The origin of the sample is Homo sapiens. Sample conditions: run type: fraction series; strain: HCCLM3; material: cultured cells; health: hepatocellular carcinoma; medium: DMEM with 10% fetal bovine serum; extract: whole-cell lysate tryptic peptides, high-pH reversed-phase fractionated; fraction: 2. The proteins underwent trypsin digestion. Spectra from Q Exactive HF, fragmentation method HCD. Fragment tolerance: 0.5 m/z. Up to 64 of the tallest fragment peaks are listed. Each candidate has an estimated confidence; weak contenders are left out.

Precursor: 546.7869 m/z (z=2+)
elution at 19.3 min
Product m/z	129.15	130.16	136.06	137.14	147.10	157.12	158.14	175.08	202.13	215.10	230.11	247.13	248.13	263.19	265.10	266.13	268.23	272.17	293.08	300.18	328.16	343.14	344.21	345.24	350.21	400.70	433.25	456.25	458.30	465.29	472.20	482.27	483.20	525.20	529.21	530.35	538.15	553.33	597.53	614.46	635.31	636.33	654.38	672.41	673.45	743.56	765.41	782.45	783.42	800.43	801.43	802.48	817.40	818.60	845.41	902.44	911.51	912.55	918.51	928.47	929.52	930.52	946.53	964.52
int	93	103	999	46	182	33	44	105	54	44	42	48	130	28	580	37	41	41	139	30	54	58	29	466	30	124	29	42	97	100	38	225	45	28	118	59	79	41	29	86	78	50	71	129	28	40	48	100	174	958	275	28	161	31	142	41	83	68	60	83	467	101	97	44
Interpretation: KTDHSITYK
Estimated confidence: 95%
Formula: C48H77N13O16; Calculated mass: 1091.5611 Da; Matched intensity: 45%; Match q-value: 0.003; Source protein: Isoform B0 of Neuropilin-2 (NRP2, O60462-4); Position in protein: 865-873; Taxon: Homo sapiens; Precursor neutral mass: 1091.559 Da
Fragment assignments: 129.15: y1-H2O; 130.16: y1-NH3; 136.06: immonium Y; 147.10: y1; 202.13: a2; 230.11: b2; 328.16: b3-NH3; 345.24: b3; 482.27: b4; 483.20: b4 isotope; 654.38: a6; 765.41: b7-H2O; 783.42: b7; 845.41: y7-H2O; 918.51: a8; 928.47: b8-H2O; 929.52: b8-NH3; 930.52: b8-NH3 isotope; 946.53: b8; 964.52: y8